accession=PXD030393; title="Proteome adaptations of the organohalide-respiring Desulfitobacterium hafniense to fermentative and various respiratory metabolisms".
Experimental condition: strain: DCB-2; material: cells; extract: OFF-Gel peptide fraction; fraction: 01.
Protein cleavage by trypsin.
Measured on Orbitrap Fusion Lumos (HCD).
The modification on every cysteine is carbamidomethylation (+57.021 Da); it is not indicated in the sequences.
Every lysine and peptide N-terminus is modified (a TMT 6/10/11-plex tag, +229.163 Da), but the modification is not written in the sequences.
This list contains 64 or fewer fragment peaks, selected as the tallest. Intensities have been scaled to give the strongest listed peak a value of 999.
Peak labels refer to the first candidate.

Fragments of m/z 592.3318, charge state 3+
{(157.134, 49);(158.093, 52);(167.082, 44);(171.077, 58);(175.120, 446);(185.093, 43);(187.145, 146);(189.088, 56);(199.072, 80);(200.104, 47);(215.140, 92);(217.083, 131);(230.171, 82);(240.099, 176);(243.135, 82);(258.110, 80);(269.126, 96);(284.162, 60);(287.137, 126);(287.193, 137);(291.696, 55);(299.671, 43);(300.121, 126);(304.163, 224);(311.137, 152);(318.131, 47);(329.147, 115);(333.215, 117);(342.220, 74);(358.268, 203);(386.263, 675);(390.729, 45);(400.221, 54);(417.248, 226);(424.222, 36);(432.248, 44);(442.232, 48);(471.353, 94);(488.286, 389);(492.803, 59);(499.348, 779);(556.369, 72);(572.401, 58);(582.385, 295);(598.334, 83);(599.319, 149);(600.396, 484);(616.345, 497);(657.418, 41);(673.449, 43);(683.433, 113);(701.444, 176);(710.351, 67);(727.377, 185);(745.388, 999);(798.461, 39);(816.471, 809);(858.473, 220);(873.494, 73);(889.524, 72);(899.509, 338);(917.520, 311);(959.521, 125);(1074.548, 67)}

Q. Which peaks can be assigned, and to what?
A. y1 (175.120), y2 (304.163), y3 (417.248), y4 (488.286), y5 (616.345), y6 (745.388), y7 (858.473), y8 (959.521), y9 (1074.548), b1 (287.193), b2 (386.263), b3 (499.348), b4 (600.396), b5 (701.444), b6 (816.471), b7 (917.520), y1-NH3 (158.093), y2-NH3 (287.137), y3-NH3 (400.221), y5-H2O (598.334), y5-NH3 (599.319), y5-H2O 2+ (299.671), y6-H2O (727.377), b4-H2O (582.385), b5-H2O (683.433), b6-H2O (798.461), b7-H2O (899.509), a2 (358.268), a3 (471.353), a4 (572.401), a5 (673.449), a7 (889.524), int. LT-CO (187.145), int. TD-CO (189.088), int. TD-H2O (199.072), int. QA (200.104), int. LT (215.140), int. TD (217.083), int. EQ-H2O (240.099), int. IE (243.135), int. EQ (258.110), int. TTD-H2O (300.121), int. EQA-H2O (311.137), int. TTD (318.131), int. EQA (329.147), int. IEQA (442.232), whole tag (230.171)

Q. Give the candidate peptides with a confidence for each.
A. GVLTTDTIEQAIER
Est. probability: 0.99

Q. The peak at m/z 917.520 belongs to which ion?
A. m/z 917.520 is assigned as b7, that is, the first 7 residues (GVLTTDT), charge 1+.

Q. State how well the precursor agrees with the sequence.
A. The m/z calculates to 592.3298, so the error is +3.4 ppm.

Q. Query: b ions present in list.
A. b1, b2, b3, b4, b5, b6 and b7.

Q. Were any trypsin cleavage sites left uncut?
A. Missed sites: 0.